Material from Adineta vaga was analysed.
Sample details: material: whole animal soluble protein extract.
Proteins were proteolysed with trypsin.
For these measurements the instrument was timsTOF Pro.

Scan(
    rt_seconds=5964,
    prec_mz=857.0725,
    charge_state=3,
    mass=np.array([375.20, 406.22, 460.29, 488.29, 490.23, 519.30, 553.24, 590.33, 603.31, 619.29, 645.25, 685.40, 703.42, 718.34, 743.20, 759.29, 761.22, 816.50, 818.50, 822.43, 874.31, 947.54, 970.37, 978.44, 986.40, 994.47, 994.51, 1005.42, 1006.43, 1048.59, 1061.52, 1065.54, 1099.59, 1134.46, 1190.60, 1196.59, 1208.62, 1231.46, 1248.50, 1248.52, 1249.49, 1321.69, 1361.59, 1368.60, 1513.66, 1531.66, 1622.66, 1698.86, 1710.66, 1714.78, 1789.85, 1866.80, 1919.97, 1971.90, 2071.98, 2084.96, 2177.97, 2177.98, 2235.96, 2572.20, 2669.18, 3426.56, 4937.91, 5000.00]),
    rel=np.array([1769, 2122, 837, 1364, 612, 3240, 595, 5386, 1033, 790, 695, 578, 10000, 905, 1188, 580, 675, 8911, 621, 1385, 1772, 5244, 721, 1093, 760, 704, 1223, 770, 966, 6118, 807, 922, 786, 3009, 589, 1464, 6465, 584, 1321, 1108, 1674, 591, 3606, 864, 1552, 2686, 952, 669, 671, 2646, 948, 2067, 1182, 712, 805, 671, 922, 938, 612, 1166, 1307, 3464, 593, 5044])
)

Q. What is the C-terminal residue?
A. K (lysine).

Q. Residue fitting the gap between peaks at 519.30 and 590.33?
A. Gap of 71.03 observed, consistent with residue mass 71.04 for alanine (A).

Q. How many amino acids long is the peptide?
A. The peptide has 22 residues.

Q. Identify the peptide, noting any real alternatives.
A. LNFIDDGDDENLC[Carbamidomethyl]TMIIALMQK (0.99)

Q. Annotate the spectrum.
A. 375.20 is b3 | 406.22 is y3 | 460.29 is a4 | 488.29 is b4 | 519.30 is y4 | 590.33 is y5 | 603.31 is b5 | 703.42 is y6 | 718.34 is b6 | 816.50 is y7 | 947.54 is y8 | 1005.42 is b9 | 1006.43 is b9 M+1 | 1048.59 is y9 | 1134.46 is b10 | 1190.60 is y10-H2O | 1208.62 is y10 | 1248.50 is b11 | 1321.69 is y11 | 1361.59 is b12 | 1622.66 is b14 | 1866.80 is b16 | 2177.98 is y19-NH3

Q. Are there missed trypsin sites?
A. It has none.

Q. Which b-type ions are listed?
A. b3, b4, b5, b6, b9, b10, b11, b12, b14 and b16.

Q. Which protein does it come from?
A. Calpain catalytic domain-containing protein (XAT740_LOCUS662, A0A813PMS9, Adineta ricciae), residues 391 to 412; the same sequence is also encoded elsewhere (other genes: 2).

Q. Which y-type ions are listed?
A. y3, y4, y5, y6, y7, y8, y9, y10 and y11.